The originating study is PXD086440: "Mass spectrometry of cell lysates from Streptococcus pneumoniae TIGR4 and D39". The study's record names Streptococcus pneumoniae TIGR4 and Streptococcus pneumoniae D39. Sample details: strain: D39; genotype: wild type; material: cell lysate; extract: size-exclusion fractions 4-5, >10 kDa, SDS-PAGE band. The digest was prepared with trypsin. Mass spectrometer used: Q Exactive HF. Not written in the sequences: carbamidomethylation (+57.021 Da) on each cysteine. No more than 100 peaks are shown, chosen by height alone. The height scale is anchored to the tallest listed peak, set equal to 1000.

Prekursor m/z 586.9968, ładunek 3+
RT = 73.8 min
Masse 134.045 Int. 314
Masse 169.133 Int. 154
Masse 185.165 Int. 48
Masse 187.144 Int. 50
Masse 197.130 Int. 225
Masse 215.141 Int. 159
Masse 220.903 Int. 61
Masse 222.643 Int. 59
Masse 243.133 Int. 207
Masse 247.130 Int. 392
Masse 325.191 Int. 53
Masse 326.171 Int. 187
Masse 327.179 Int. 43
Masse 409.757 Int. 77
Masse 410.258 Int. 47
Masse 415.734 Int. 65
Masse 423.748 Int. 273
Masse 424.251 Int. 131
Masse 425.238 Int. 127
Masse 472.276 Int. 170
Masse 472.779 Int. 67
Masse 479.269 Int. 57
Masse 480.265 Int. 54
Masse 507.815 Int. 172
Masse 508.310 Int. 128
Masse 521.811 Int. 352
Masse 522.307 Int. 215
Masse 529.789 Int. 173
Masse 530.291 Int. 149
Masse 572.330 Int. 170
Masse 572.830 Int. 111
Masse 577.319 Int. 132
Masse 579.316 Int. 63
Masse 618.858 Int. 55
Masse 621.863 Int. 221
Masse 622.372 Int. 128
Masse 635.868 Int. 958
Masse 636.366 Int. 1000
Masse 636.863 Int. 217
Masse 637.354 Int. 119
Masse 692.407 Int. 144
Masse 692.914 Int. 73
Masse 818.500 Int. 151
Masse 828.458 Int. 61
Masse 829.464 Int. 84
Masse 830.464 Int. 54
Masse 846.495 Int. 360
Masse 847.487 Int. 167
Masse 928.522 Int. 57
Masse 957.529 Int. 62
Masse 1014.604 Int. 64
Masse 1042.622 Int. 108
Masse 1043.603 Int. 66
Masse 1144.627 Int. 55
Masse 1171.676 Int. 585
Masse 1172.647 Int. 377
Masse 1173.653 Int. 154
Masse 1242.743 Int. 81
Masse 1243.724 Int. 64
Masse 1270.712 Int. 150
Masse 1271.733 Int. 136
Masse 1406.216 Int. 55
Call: ITQHRPLPVEVLELD (high)
Chemical formula: C79H131N21O24; Theoretical neutral mass: 1757.9676 Da; Explained intensity: 65%; Backbone bonds with an ion: 11 of 14
Peaks accounted for: 134.045 is y1 | 187.144 is a2 | 197.130 is b2-18 | 215.141 is b2 | 243.133 is int. LE | 247.130 is y2 | 325.191 is b3-18 | 326.171 is b3-17 | 423.748 is b7^2+ | 424.251 is b7^2+ isotope | 425.238 is int. PVEV | 472.276 is b8^2+ | 472.779 is b8^2+ isotope | 480.265 is b4 | 521.811 is b9^2+ | 522.307 is b9^2+ isotope | 577.319 is b10-18^2+ | 635.868 is b11^2+ | 636.366 is b5 | 692.407 is b12^2+ | 692.914 is b12^2+ isotope | 818.500 is a7 | 829.464 is b7-17 | 830.464 is b7-17 isotope | 846.495 is b7 | 1042.622 is b9 | 1171.676 is b10 | 1242.743 is a11 | 1270.712 is b11